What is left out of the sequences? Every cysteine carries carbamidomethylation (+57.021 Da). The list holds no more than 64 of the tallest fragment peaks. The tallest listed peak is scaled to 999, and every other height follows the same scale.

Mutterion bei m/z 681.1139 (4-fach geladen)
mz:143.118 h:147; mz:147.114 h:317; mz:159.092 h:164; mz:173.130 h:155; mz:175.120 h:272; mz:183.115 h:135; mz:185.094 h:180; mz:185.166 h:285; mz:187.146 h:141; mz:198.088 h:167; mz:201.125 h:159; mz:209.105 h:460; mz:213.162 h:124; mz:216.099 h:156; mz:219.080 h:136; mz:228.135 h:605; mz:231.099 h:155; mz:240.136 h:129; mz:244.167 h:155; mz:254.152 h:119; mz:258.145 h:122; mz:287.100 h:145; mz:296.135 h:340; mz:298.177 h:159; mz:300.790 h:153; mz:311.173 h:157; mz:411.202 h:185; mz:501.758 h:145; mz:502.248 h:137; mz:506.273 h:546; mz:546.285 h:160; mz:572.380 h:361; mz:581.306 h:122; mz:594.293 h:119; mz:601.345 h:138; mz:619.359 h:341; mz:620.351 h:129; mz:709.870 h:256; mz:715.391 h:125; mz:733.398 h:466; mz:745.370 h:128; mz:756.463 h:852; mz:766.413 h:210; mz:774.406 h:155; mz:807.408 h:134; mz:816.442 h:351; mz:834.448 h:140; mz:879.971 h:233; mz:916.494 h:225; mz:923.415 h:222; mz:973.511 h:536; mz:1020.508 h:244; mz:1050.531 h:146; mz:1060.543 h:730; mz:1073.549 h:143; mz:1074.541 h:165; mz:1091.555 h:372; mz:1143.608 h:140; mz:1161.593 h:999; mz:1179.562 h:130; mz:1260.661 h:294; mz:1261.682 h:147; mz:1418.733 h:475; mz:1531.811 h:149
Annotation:
- 147.114: y(1)
- 173.130: int(TV-CO)
- 183.115: int(TV-H2O)
- 185.094: int(SP)
- 185.166: int(VI-CO)
- 198.088: int(NT-H2O)
- 201.125: int(TV)
- 209.105: b(2)
- 213.162: int(VI)
- 216.099: int(NT)
- 228.135: int(LN)
- 231.099: int(TE)
- 240.136: int(GTV-H2O)
- 258.145: int(GTV)
- 296.135: b(3)
- 298.177: int(SPI)
- 501.758: b(10)-H2O++
- 502.248: b(10)-NH3++
- 506.273: b(5)
- 546.285: b(11)++
- 572.380: y(5)
- 581.306: y(11)++
- 601.345: b(6)-H2O
- 619.359: b(6)
- 709.870: y(14)++
- 715.391: b(7)-H2O
- 733.398: b(7)
- 756.463: y(7)
- 766.413: y(15)++
- 816.442: b(8)-H2O
- 834.448: b(8)
- 879.971: y(18)++
- 916.494: y(8)
- 973.511: y(9)
- 1020.508: b(10)
- 1060.543: y(10)
- 1073.549: b(11)-H2O
- 1074.541: b(11)-NH3
- 1091.555: b(11)
- 1161.593: y(11)
- 1260.661: y(12)
- 1418.733: y(14)
- 1531.811: y(15)
First choice: AHSPILNTEGAVIGTVTSGCPSPSLKK
Confidence: 99%
Modifications: only the fixed ones | Molecular formula: C117H197N33O39S | Precursor mass error: +3.6 ppm | Share of listed intensity explained: 80% | Bond coverage: 19 of 26 | Protein: Aminomethyltransferase (Amt, Q5XI85) | Protein positions: 332-358 | Measured neutral mass: 2720.426 Da | Order not fixed by the main ion series: A1-H2, P4-I5, G14-T15, P21-S22, P23-K26

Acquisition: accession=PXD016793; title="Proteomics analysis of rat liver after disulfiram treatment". In terms of species, the sample is from Rattus norvegicus. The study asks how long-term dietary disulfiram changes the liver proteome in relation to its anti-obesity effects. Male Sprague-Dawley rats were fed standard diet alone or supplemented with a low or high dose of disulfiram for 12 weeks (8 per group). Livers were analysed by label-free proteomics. The sample: strain: Sprague-Dawley; material: liver; treatment: disulfiram; dose: 100 mg/kg body weight; medium: standard diet; time: 12 weeks. Digestion of the proteins employed trypsin. Which instrument and fragmentation? Q Exactive and HCD.